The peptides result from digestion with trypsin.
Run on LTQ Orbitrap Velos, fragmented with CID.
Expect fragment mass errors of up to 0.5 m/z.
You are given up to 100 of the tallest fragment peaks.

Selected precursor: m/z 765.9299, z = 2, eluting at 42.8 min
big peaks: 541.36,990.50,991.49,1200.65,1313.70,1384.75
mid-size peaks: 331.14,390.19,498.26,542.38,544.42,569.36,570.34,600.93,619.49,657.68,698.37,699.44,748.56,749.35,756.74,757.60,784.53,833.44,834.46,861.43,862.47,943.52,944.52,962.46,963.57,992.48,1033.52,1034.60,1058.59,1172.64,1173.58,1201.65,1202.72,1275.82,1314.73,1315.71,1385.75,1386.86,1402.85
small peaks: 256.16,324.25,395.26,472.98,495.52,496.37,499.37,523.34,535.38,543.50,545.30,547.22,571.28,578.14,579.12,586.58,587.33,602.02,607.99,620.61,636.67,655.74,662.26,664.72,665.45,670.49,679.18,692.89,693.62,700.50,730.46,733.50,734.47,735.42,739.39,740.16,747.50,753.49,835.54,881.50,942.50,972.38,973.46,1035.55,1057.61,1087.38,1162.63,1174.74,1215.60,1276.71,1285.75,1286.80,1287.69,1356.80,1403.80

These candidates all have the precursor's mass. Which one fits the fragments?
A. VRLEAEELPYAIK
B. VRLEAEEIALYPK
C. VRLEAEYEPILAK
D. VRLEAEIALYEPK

VRLEAEYEPILAK (C).

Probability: 99%
Annotated peaks:
  256.16 b2
  331.14 y3
  498.26 b4
  499.37 b4 M+1
  523.34 y5-H2O
  541.36 y5
  542.38 y5 M+1
  544.42 b9++
  569.36 b5
  670.49 y6
  698.37 b6
  699.44 b6 M+1
  756.74 prec-H2O++
  833.44 y7
  834.46 y7 M+1
  861.43 b7
  862.47 b7 M+1
  962.46 y8
  963.57 y8 M+1
  972.38 b8-H2O
  990.50 b8
  991.49 b8 M+1
  1033.52 y9
  1034.60 y9 M+1
  1162.63 y10
  1172.64 a10
  1200.65 b10
  1201.65 b10 M+1
  1313.70 b11
  1314.73 b11 M+1
  1384.75 b12
  1385.75 b12 M+1